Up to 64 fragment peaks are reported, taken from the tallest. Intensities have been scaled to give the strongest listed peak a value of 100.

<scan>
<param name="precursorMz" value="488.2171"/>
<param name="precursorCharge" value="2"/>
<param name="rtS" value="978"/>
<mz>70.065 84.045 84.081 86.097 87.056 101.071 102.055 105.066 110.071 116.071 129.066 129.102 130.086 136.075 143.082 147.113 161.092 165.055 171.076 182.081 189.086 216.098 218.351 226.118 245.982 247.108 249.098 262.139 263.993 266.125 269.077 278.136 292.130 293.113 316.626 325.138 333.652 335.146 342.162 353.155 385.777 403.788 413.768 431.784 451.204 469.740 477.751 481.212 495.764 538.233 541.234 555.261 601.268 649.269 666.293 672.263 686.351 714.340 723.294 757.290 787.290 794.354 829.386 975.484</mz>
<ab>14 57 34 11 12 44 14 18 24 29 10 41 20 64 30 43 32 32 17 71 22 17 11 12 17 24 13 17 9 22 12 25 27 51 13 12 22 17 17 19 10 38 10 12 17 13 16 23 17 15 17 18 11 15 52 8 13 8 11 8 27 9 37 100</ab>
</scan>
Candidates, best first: {"SQHQGQQY": "firm"}
Molecular formula: C40H58N14O15 | Calculated monoisotopic mass: 974.4206 Da | Mass error: -1.0 ppm | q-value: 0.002 | Source protein: Chondroitin sulfate glucuronyltransferase (CHPF2, Q9P2E5) | Residues: 273-280 | Observed mass: 974.420 Da | Order taken from the database: S1-Q2
Assignments: 182.081 y1; 136.075 imm Y; 84.045 imm Q-NH3; 666.293 b6; 293.113 y2-NH3; 101.071 imm Q; 292.130 y2-H2O; 110.071 imm H; 481.212 b4; 333.652 b6^2; 353.155 b3; 335.146 b3-H2O; 216.098 b2; 451.204 int(QHQG); 538.233 b5; 649.269 b6-NH3; 325.138 b6-NH3^2; 794.354 b7

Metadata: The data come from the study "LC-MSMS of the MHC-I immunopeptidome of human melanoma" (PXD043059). Organism: Homo sapiens. Sample details: extract: MHC class I immunoprecipitated peptides. The spectra come from peptides that were not subjected to protease digestion. Instrument used: orbitrap.